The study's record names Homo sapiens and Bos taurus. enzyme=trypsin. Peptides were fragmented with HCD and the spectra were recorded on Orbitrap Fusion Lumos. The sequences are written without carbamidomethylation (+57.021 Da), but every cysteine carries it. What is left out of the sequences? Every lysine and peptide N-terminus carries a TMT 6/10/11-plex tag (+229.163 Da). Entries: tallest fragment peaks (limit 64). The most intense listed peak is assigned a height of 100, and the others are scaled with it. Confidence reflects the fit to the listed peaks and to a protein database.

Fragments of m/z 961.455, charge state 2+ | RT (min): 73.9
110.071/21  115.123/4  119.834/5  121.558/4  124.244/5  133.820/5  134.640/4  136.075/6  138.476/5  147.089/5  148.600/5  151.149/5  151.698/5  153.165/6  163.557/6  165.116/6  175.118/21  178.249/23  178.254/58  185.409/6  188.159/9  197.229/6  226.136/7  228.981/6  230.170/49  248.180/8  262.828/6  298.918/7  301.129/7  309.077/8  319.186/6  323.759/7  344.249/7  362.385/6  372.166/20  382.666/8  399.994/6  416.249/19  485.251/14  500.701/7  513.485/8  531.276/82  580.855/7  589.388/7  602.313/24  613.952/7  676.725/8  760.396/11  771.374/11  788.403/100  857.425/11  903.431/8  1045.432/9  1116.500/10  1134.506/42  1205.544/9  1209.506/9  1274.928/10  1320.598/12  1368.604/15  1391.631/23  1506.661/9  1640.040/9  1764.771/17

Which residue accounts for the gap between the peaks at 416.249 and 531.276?
The two peaks differ by 115.027; this matches aspartate (D), residue mass 115.027.

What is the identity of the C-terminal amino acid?
Residue: arginine (R).

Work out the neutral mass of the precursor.
1920.895 Da, found by subtracting 1.00728 from the m/z and multiplying the difference by 2.

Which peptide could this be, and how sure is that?
WDAWSGSN[Deamidated]AYHIER (near certain, 99%)

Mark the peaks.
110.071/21[immonium H]  115.123/4[?]  119.834/5[?]  121.558/4[?]  124.244/5[?]  133.820/5[?]  134.640/4[?]  136.075/6[immonium Y]  138.476/5[?]  147.089/5[?]  148.600/5[?]  151.149/5[?]  151.698/5[?]  153.165/6[?]  163.557/6[?]  165.116/6[?]  175.118/21[y1+]  178.249/23[?]  178.254/58[?]  185.409/6[?]  188.159/9[?]  197.229/6[?]  226.136/7[?]  228.981/6[?]  230.170/49[intact tag]  248.180/8[?]  262.828/6[?]  298.918/7[?]  301.129/7[YH internal]  309.077/8[?]  319.186/6[?]  323.759/7[?]  344.249/7[?]  362.385/6[?]  372.166/20[AYH internal]  382.666/8[?]  399.994/6[?]  416.249/19[b1+]  485.251/14[AYHI internal]  500.701/7[?]  513.485/8[?]  531.276/82[b2+]  580.855/7[?]  589.388/7[?]  602.313/24[b3+]  613.952/7[?]  676.725/8[?]  760.396/11[?]  771.374/11[y6-NH3+]  788.403/100[?]  857.425/11[?]  903.431/8[y7+]  1045.432/9[?]  1116.500/10[b8-H2O+]  1134.506/42[b8+]  1205.544/9[b9+]  1209.506/9[?]  1274.928/10[?]  1320.598/12[y11+]  1368.604/15[b10+]  1391.631/23[y12+]  1506.661/9[y13+]  1640.040/9[?]  1764.771/17[?]

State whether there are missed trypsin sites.
No, none.